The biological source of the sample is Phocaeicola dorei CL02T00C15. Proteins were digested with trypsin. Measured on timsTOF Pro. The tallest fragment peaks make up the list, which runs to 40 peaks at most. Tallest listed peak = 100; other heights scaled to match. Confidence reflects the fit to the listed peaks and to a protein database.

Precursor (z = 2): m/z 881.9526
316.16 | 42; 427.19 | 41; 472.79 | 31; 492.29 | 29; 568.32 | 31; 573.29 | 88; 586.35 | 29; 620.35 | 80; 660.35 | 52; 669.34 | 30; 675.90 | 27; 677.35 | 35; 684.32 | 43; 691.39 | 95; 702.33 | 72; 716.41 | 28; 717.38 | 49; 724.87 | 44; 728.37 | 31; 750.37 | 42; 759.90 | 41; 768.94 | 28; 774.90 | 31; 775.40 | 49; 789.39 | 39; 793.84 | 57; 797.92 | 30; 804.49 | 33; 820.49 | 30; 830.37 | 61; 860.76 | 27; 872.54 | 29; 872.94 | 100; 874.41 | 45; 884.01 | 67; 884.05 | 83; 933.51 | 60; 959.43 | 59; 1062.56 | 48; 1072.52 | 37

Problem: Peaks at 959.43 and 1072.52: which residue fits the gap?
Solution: The gap comes to 113.09. The residue that fits is leucine or isoleucine (L/I), residue mass 113.08.

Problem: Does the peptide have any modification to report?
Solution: No, none.

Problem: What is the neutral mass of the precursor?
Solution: 1761.891 Da, obtained as 2 × (m/z − 1.00728).

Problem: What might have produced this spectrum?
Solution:
1. VDTEKEQELAGAFGIR - 0.99

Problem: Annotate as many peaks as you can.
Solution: b4-H2O 427.19; y4 492.29; b5 573.29; y6 620.35; b6-H2O 684.32; y7 691.39; b6 702.33; y14^2 774.90; y8 804.49; b7 830.37; parent-H2O^2 872.94; y9 933.51; b8 959.43; b9 1072.52

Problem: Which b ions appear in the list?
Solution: b5, b6, b7, b8 and b9.

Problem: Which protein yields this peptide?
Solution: Thioredoxin (trxA, A0A5M5ZW57), residues 107 to 122.